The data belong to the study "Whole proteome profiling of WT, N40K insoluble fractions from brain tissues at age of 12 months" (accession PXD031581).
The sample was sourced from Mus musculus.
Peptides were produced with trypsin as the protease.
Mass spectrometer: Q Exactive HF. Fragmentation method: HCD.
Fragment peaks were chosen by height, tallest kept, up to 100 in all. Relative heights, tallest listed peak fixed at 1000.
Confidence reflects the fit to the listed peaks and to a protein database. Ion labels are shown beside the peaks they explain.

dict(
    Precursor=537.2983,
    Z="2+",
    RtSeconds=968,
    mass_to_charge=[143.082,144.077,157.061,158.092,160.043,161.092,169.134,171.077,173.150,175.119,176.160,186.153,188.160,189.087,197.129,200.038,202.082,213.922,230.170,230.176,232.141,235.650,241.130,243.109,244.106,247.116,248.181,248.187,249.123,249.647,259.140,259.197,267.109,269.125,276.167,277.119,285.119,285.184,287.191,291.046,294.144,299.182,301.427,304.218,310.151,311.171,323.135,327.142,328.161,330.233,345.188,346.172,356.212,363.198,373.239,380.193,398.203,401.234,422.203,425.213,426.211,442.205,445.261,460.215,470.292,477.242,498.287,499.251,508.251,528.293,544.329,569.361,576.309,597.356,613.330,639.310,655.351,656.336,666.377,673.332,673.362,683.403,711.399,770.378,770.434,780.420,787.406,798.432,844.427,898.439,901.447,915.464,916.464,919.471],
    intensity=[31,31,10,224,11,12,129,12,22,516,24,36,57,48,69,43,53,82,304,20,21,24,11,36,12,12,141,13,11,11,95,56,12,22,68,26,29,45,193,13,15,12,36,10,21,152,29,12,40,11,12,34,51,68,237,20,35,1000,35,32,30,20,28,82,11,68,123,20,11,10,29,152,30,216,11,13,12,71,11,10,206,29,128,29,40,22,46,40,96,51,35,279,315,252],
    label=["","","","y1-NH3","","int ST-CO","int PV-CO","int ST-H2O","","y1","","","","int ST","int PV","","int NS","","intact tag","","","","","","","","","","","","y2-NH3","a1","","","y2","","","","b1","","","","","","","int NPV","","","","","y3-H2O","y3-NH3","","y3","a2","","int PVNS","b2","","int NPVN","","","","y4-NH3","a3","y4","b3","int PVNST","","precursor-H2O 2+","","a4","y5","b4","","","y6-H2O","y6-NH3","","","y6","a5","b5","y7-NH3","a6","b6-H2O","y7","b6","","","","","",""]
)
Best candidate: [TMT6plex]-GNPVNSTR
Probability correct: 0.99
Formula: C41[13C]4H77N14[15N]O15
Bond coverage: 7 of 7
Protein match: G protein-regulated inducer of neurite outgrowth 1 (Gprin1, Q3UNH4)
Location: 543-550
Species: Mus musculus
Order taken from the database: none